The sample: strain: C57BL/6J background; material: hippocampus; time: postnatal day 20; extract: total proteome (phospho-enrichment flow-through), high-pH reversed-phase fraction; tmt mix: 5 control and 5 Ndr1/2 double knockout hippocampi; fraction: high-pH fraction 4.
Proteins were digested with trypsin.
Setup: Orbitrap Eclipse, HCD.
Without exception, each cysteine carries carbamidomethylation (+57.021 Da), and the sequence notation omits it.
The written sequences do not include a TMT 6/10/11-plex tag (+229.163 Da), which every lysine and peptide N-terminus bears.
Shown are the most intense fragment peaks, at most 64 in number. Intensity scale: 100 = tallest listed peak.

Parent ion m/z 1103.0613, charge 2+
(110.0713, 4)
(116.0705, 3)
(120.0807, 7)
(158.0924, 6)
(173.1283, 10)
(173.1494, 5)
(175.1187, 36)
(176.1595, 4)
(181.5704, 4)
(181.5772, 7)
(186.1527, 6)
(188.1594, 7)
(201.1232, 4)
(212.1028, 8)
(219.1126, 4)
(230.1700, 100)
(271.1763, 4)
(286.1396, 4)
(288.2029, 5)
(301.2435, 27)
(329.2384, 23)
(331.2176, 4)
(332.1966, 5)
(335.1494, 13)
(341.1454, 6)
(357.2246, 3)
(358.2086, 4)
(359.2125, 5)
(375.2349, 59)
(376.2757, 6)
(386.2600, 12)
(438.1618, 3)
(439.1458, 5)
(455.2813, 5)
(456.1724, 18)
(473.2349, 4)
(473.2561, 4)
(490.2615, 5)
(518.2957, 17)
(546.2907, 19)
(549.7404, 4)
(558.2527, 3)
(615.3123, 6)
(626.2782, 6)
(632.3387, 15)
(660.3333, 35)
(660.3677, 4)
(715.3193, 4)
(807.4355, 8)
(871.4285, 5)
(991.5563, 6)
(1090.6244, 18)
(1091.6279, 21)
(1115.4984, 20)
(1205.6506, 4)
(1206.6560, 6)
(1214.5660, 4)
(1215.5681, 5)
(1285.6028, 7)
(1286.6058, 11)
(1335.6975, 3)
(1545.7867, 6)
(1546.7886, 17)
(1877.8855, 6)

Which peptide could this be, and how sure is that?
VGCNPNEDVAIFAVDSLR [99%]

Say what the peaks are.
{"230.1700": "intact tag", "375.2349": "y3", "175.1187": "y1", "660.3333": "b4", "301.2435": "a1", "329.2384": "b1", "1091.6279": "y10 M+1", "1115.4984": "b8", "546.2907": "b3", "1090.6244": "y10", "456.1724": "int. PNED", "518.2957": "a3", "632.3387": "a4", "386.2600": "b2", "173.1283": "int. SL-CO", "212.1028": "int. NP", "807.4355": "y7", "1285.6028": "b10", "120.0807": "immonium F", "158.0924": "y1-NH3", "341.1454": "int. PNE", "991.5563": "y9", "626.2782": "int. PNEDVA", "332.1966": "int. AIF", "490.2615": "y4", "1215.5681": "b9 M+1", "288.2029": "y2", "871.4285": "b6", "271.1763": "y2-NH3", "1214.5660": "b9", "201.1232": "int. SL", "1205.6506": "y11", "473.2349": "y4-NH3", "219.1126": "int. FA", "358.2086": "y3-NH3", "660.3677": "y6", "286.1396": "int. DVA", "357.2246": "y3-H2O"}

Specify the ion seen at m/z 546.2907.
The peak at m/z 546.2907 comes from b3, that is, the first 3 residues (VGC), charge 1+.

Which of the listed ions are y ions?
y1, y2, y3, y4, y6, y7, y9, y10 and y11.

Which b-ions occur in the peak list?
b1, b2, b3, b4, b6, b8, b9 and b10.